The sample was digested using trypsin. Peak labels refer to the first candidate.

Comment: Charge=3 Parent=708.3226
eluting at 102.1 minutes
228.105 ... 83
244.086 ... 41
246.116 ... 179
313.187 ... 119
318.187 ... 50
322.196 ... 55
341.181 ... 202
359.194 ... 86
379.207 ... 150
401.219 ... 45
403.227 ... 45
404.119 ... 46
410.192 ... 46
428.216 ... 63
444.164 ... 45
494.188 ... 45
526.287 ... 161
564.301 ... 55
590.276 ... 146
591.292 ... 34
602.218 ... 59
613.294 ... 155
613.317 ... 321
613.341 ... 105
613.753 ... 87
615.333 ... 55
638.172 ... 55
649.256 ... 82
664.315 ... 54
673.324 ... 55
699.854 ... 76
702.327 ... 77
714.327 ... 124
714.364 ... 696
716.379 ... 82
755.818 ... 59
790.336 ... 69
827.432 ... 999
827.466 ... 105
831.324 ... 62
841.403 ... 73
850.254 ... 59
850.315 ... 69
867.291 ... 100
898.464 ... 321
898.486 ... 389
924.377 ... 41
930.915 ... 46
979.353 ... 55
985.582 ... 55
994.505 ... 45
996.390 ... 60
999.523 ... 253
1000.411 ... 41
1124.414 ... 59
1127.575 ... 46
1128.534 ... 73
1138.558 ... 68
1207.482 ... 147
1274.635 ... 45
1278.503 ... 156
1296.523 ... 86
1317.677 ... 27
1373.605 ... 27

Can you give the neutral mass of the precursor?
2121.946 Da [(m/z − 1.00728) × 3].

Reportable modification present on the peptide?
Yes, the peptide has carbamidomethylation on C6 and oxidation on M9.

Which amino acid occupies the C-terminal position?
Arginine [R].

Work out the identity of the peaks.
y_3+ (379.207) | y_4+ (526.287) | y_5+ (613.317) | y_6+ (714.364) | y_7+ (827.432) | y_8+ (898.486) | y_9+ (999.523) | y_10+ (1127.575) | y_10++ (564.301) | y_11+ (1274.635) | y_12++ (702.327) | b_4+ (359.194) | b_9+ (996.390) | b_10+ (1124.414) | b_12+ (1296.523) | y_16-NH3++ (930.915) | b_4-H2O+ (341.181) | b_5-H2O+ (428.216) | b_8-H2O+ (831.324) | b_9-NH3+ (979.353) | b_11-H2O+ (1207.482) | b_12-H2O+ (1278.503)

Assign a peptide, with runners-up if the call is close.
1. SGTISC[+57.0215]NEM[+15.9949]QTALTSFGFR - 0.99

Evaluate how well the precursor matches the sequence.
Calculation gives m/z 708.3226, hence an error of 0.0 ppm.

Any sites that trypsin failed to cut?
There are none.

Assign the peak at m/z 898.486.
m/z 898.486 is assigned as y_8+, that is, the last 8 residues (ALTSFGFR), charge 1+.